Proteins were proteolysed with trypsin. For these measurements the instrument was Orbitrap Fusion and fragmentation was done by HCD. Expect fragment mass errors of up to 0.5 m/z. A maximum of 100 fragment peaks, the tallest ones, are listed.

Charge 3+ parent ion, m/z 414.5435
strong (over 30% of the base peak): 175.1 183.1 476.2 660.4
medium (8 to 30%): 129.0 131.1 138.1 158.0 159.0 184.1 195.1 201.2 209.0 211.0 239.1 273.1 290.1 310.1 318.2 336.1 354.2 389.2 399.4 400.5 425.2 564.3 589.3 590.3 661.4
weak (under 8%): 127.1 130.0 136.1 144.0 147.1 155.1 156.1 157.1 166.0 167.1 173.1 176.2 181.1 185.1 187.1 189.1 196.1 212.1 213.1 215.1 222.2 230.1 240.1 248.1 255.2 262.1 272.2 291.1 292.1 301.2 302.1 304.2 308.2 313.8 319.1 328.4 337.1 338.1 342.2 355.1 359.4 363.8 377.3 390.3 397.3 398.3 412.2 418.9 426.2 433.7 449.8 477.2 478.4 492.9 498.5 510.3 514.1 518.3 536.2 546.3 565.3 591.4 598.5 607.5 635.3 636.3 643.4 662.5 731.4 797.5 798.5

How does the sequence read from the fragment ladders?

The precursor m/z of 414.5435 at charge 3+ translates to a neutral mass of 1240.609 Da.

y series, read from the C-terminus, beginning at water plus a proton (19.018):
y1 175.1: +156.1 = R
y2 290.1: +115.0 = D
y3 389.2: +99.1 = V
y4 476.2: +87.0 = S
y5 589.3: +113.1 = L/I
y6 660.4: +71.1 = A
y7 797.5: +137.1 = H
From the final y ion to the full peptide (MH+): 444.1 = a stretch of undetermined residues

These singly charged ions give only part of the sequence: <444.1>HALSVDR. L = Leu or Ile.

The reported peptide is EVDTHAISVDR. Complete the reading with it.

444.1 Da is EVDT, whose residues add up to 444.186.
Total: 1240.605 Da calculated, 1240.609 Da from the precursor.

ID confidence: 99%
Assignments: 175.1 [y1]; 290.1 [y2]; 389.2 [y3]; 195.1 [y3++]; 476.2 [y4]; 589.3 [y5]; 660.4 [y6]; 797.5 [y7]; 399.4 [y7++]; 273.1 [y2-NH3]; 211.0 [b2-H2O]; 564.3 [b5-H2O]; 318.2 [b6-H2O++]; 201.2 [a2]; 477.2 [y4 M+1]; 565.3 [b5-H2O M+1]; 590.3 [y5 M+1]; 661.4 [y6 M+1]; 798.5 [y7 M+1]